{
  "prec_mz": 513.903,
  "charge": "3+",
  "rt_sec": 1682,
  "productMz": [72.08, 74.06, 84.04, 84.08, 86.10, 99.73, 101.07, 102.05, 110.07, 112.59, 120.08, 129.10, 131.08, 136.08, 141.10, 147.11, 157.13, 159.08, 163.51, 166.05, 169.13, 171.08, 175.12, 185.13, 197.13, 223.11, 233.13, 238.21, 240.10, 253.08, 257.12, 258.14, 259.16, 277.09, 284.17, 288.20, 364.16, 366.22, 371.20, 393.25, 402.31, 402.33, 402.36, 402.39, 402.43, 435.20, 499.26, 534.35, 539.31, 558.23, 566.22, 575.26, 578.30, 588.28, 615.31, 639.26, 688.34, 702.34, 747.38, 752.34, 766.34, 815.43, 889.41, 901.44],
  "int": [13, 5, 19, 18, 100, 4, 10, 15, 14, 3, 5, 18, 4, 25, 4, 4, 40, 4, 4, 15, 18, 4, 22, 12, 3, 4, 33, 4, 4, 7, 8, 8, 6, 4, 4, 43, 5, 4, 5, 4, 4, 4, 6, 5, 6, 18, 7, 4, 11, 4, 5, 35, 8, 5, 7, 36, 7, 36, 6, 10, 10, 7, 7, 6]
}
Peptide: AIQQM[+15.9949]EALGM[+15.9949]C[+57.0215]QK
Match confidence: near certain
Share of listed intensity explained: 47%; Cleavages seen: 6 of 12
Matched peaks: [(86.10, "L/I immonium"), (157.13, "a2"), (639.26, "y5"), (575.26, "y5-CH4SO"), (84.04, "E-H2O immonium"), (129.10, "y1-H2O"), (435.20, "y3"), (84.08, "K-NH3 immonium"), (102.05, "E immonium"), (185.13, "b2"), (752.34, "y6"), (101.07, "Q immonium"), (258.14, "y2-NH3"), (688.34, "y6-CH4SO"), (901.44, "b8"), (74.06, "y1²⁺"), (588.28, "b5"), (147.11, "y1")]

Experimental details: The material is from Schistosoma mansoni. Proteins were proteolysed with trypsin. Instrument = Q Exactive HF.